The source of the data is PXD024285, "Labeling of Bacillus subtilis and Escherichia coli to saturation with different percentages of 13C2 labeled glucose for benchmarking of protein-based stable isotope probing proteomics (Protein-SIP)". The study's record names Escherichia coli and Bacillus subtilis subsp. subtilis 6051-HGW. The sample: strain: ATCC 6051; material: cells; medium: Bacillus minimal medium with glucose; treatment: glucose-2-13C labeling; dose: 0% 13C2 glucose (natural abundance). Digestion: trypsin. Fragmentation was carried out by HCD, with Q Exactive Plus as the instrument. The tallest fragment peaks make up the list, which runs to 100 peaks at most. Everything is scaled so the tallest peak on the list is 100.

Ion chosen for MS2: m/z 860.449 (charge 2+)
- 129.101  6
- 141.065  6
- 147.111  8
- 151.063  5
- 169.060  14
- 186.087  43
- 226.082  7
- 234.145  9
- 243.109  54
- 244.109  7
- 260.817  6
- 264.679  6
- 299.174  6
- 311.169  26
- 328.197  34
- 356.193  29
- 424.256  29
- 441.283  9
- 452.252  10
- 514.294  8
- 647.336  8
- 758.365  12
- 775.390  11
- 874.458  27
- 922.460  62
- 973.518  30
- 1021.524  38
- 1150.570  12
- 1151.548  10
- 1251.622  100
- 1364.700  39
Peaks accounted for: 147.111 (y_1 +K), 234.145 (y_2 +S), 647.336 (y_6), 775.390 (y_7 +Q), 922.460 (y_8 +F), 1021.524 (y_9 +V), 1150.570 (y_10 +E), 1251.622 (y_11 +T), 1364.700 (y_12 +I), 186.087 (b_2 +GQ), 243.109 (b_3 +G), 356.193 (b_4 +L), 129.101 (y_1-H2O), 758.365 (y_7-NH3), 169.060 (b_2-NH3), 226.082 (b_3-NH3), 452.252 (b_5-NH3), 328.197 (a_4)
Call: GQGLITEVFQNGELSK 0.99
Formula: C75H122N20O26
Calculated mass: 1718.8839 Da
Matched intensity: 74%
Bond coverage: 11 of 15
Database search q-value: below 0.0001